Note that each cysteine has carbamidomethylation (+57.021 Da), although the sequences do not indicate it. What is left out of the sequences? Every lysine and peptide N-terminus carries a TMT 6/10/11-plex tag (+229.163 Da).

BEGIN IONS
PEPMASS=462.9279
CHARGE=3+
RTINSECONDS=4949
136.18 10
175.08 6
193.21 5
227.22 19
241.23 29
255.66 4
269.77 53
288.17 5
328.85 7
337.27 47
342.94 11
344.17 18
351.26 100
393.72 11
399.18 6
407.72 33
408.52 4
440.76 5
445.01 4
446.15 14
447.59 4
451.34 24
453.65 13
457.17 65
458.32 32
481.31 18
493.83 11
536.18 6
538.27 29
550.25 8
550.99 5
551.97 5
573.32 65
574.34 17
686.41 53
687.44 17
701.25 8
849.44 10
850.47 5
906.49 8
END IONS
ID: NHGYLDGLLR, probability 99%
Mods: only the fixed ones
Elemental formula: C59[13C]4H100N17[15N]O17
Theoretical neutral mass: 1385.7618 Da
Cleavages seen: 9 of 9
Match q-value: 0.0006
Cleavage: one end was not made by the enzyme
Order taken from the database: none
Peaks accounted for:
351.26,b4(2+)
573.32,y5
457.17,p-H2O(3+)
686.41,y6
269.77,b3(2+)
407.72,b5(2+)
458.32,y4
241.23,b2(2+)
538.27,b3
344.17,b1
481.31,b2
687.44,y6 iso1
574.34,y5 iso1
453.65,y8(2+)
493.83,b7(2+)
136.18,imm(Y)
849.44,y7
906.49,y8
550.25,b8(2+)
701.25,b4
175.08,y1
288.17,y2
850.47,y7 iso1

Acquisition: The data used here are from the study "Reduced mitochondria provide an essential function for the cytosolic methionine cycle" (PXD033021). Source species: Paratrimastix pyriformis. The sample: material: cells; tmt channels: differential centrifugation subcellular fractions (LOPIT). Proteins were proteolysed with trypsin. The peptide ions were fragmented by CID; the mass spectrometer was Orbitrap Fusion. Fragments were measured at unit resolution, so match them within 0.5 m/z.